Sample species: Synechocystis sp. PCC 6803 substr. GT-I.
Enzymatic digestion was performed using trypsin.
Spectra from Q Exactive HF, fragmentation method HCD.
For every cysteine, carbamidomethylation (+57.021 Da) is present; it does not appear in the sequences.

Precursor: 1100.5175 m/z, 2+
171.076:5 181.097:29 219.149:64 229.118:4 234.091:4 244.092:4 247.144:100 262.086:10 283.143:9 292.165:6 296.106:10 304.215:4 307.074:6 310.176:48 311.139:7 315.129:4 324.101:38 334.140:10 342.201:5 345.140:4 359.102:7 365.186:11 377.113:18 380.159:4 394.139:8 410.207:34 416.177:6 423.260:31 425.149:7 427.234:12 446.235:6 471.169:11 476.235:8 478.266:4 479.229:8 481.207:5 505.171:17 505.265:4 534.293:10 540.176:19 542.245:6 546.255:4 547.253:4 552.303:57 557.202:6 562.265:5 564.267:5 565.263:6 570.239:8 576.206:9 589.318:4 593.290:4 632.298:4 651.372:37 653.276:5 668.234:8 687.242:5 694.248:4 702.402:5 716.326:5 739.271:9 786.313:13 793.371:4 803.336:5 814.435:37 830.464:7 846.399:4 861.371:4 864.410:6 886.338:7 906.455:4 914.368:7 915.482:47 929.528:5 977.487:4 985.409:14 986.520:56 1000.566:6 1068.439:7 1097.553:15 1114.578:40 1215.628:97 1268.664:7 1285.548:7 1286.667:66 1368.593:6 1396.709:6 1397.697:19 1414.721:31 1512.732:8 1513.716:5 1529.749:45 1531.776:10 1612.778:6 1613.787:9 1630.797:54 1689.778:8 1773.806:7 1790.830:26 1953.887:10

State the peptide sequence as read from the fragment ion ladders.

The neutral mass is 2199.020 Da for the 2+ precursor at m/z 1100.5175.

y-ion series, C-terminus onward, starting at 19.018 (water plus a proton):
y2 310.176: +291.158 = a gap, perhaps K + Y
y3 423.260: +113.084 = L/I
y4 552.303: +129.043 = E
y5 651.372: +99.069 = V
y6 814.435: +163.063 = Y
y7 915.482: +101.047 = T
y8 986.520: +71.038 = A
y9 1114.578: +128.058 = Q
y10 1215.628: +101.050 = T
y11 1286.667: +71.039 = A
y12 1414.721: +128.054 = Q
y13 1529.749: +115.028 = D
y14 1630.797: +101.048 = T
y15 1790.830: +160.033 = C(+57.02)
y16 1953.887: +163.057 = Y
End of the y ladder to MH+: 246.14 = a gap, perhaps F + V

Series: b; read from: N-terminus; start: a proton (1.007):
b2 247.144: +246.137 = a gap, perhaps F + V
b3 410.207: +163.063 = Y
b4 570.239: +160.032 = C(+57.02)
b6 786.313: +216.074 = a gap, perhaps D + T, or E + S
b7 914.368: +128.055 = Q
b8 985.409: +71.041 = A
b(n) 1285.548: +300.139 = a gap, perhaps H + Y, or N + W

These singly charged ions give only part of the sequence: <gap 246.137>YCTDQATQATYVEL<gap 291.158>. I and L are not distinguished.

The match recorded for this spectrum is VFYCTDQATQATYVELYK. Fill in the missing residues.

- VF: calculated 246.137, observed 246.137
- YK: calculated 291.158, observed 291.158
Peptide mass: 2199.019 Da (calculated).

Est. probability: 0.99
Ions assigned:
310.18 → y(2) +YK
423.26 → y(3) +L
552.30 → y(4) +E
651.37 → y(5) +V
814.44 → y(6) +Y
915.48 → y(7) +T
986.52 → y(8) +A
1114.58 → y(9) +Q
1215.63 → y(10) +T
1286.67 → y(11) +A
1414.72 → y(12) +Q
1529.75 → y(13) +D
1630.80 → y(14) +T
1790.83 → y(15) +C
1953.89 → y(16) +Y
247.14 → b(2) +VF
410.21 → b(3) +Y
570.24 → b(4) +C
786.31 → b(6) +TD
914.37 → b(7) +Q
985.41 → b(8) +A
1285.55 → b(11) +TQA
292.17 → y(2)-H2O
534.29 → y(4)-H2O
1097.55 → y(9)-NH3
1268.66 → y(11)-H2O
1396.71 → y(12)-H2O
1397.70 → y(12)-NH3
1512.73 → y(13)-NH3
1612.78 → y(14)-H2O
1773.81 → y(15)-NH3
653.28 → b(5)-H2O
1068.44 → b(9)-H2O
1368.59 → b(12)-H2O
219.15 → a(2)
542.25 → a(4)
229.12 → internal VE
234.09 → internal CT-CO
244.09 → internal DQ
262.09 → internal CT
283.14 → internal FY-CO
296.11 → internal YC-CO
311.14 → internal FY
315.13 → internal DQA
324.10 → internal YC
342.20 → internal VEL
345.14 → internal TDQ
359.10 → internal CTD-H2O
377.11 → internal CTD
416.18 → internal TDQA
425.15 → internal YCT
471.17 → internal FYC
505.17 → internal CTDQ
505.27 → internal YVEL
540.18 → internal YCTD
1613.79 → y(14)-H2O isotope